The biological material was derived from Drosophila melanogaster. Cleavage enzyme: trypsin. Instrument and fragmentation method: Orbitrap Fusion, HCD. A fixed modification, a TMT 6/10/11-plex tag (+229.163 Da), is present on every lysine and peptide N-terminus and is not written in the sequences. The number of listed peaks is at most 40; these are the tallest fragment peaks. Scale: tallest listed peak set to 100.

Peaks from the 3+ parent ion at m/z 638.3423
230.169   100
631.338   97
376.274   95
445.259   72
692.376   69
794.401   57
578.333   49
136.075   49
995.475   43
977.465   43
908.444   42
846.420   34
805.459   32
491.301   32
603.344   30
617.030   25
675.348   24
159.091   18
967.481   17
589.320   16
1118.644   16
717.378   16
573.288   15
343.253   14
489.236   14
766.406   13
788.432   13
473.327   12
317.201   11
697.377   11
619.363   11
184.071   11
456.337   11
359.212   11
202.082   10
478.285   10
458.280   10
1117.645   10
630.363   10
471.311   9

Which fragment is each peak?
230.17 = intact tag; 631.34 = b3; 376.27 = y1; 445.26 = b2; 692.38 = y4; 794.40 = b4; 578.33 = y3; 136.08 = Imm-Y; 995.48 = b6; 977.47 = b6-H2O; 908.44 = b5; 805.46 = y5; 491.30 = y2; 603.34 = a3; 675.35 = y4-NH3; 159.09 = Imm-W; 967.48 = a6; 766.41 = a4; 788.43 = y5-NH3; 317.20 = b1; 184.07 = int. NS-H2O; 202.08 = int. NS

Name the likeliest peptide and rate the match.
SQWYNSLLNSDK
Confidence: almost certain, 99%
Runners-up: nothing close